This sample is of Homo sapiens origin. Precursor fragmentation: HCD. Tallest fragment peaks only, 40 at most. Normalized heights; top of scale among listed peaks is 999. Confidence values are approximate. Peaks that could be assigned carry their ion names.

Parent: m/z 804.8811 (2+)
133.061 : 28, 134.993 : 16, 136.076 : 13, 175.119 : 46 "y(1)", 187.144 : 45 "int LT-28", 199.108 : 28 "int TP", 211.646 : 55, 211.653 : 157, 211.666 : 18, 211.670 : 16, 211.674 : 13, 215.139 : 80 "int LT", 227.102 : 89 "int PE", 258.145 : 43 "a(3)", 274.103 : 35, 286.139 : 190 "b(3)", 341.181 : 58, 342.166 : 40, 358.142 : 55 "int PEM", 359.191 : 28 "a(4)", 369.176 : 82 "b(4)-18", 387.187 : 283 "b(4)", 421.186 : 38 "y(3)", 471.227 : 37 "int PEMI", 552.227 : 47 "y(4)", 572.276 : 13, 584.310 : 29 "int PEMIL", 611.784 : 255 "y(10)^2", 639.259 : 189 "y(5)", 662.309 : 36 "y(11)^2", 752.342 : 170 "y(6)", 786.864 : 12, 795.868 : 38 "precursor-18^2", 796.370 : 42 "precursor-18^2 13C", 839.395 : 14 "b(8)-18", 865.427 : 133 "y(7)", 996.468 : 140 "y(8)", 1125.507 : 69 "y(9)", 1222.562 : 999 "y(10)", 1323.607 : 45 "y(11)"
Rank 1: GDLTPEMILSMMDR (0.99)
Mods: none
Precursor mass error: +7.4 ppm
Intensity explained: 87%
From protein: Transcriptional repressor CTCF (CTCF, P49711)
Location: 714-727
Species: Homo sapiens
Measured neutral mass: 1607.748 Da
Stretches of unproven order: G1-L3, M12-D13